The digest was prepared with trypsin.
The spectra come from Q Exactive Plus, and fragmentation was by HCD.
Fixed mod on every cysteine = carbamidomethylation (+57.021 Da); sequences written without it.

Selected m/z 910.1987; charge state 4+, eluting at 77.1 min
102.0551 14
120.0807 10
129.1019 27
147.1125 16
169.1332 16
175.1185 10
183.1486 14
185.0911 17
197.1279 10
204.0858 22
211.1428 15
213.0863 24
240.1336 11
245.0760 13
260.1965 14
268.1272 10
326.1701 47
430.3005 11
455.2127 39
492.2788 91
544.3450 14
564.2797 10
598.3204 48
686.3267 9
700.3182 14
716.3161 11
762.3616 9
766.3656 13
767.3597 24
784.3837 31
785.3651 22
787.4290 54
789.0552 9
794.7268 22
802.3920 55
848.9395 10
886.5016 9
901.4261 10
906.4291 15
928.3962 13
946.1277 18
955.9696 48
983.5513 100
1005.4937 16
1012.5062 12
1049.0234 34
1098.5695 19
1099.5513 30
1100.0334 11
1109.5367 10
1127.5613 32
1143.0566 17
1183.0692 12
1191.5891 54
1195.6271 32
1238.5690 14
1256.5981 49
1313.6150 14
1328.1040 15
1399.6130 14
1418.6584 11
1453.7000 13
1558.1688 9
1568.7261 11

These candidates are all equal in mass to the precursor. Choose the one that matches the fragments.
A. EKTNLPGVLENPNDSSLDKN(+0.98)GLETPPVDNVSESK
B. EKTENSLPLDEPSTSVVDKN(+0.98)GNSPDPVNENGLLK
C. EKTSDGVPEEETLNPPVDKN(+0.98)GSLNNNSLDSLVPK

B, EKTENSLPLDEPSTSVVDKN(+0.98)GNSPDPVNENGLLK. The b and y ion matches total 4 for A, 29 for B and 2 for C.

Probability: 0.85
Next best: EKTENSLPLDEPSTSVVDKNGN(+0.98)SPDPVNENGLLK: 0.10
Marked peaks (best match): 102.0551 a1; 129.1019 y1-H2O; 147.1125 y1; 169.1332 internal PV-CO; 183.1486 internal LP-CO; 185.0911 internal PS; 197.1279 internal PV; 211.1428 internal LP; 213.0863 internal PD; 240.1336 b2-H2O; 245.0760 internal DE; 260.1965 y2; 326.1701 internal PLD; 430.3005 y4; 455.2127 internal PLDE; 492.2788 y9²⁺; 544.3450 y5; 564.2797 b10²⁺; 598.3204 y11²⁺; 762.3616 b14-H2O²⁺; 784.3837 b7-H2O; 785.3651 b7-NH3; 787.4290 y7; 794.7268 y23³⁺; 802.3920 b7; 848.9395 y16²⁺; 886.5016 y8; 906.4291 y17²⁺; 946.1277 y27³⁺; 955.9696 y18²⁺; 983.5513 y9; 1005.4937 y19²⁺; 1049.0234 y20²⁺; 1098.5695 y10; 1099.5513 y21²⁺; 1109.5367 b10-H2O; 1127.5613 b10; 1143.0566 y22²⁺; 1183.0692 y23-NH3²⁺; 1191.5891 y23²⁺; 1195.6271 y11; 1238.5690 b11-H2O; 1256.5981 b11; 1313.6150 y25²⁺; 1328.1040 b25²⁺; 1453.7000 y14; 1568.7261 y15